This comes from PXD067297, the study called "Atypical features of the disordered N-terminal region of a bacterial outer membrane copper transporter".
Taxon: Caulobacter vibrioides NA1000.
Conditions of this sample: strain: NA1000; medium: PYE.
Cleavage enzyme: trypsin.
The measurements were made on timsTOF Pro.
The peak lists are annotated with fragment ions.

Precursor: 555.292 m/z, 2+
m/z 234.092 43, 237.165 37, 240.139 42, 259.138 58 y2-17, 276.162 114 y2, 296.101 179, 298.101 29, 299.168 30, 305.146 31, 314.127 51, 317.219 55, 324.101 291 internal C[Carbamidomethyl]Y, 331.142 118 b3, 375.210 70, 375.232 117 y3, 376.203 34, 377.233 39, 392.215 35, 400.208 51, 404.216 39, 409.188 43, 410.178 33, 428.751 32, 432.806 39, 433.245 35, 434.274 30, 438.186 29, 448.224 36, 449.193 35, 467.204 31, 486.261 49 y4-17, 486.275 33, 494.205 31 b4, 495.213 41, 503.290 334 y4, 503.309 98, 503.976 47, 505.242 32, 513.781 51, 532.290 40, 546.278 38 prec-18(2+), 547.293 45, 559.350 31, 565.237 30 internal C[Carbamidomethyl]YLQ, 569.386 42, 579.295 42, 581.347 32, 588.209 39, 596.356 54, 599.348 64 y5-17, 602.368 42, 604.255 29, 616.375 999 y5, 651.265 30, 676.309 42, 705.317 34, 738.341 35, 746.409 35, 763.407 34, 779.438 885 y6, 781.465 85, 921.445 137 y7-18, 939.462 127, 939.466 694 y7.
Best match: GLC[Carbamidomethyl]YLQVTR 0.99
Modified residues: carbamidomethylation on C3 | Backbone bonds with an ion: 6 of 8 | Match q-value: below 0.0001 | Source protein: Probable branched-chain-amino-acid aminotransferase (CCNA_01818, A0A0H3CAD9) | Protein's organism: Caulobacter vibrioides | Peptide ends: one end was not made by the enzyme | Order taken from the database: G1-L2, T8-R9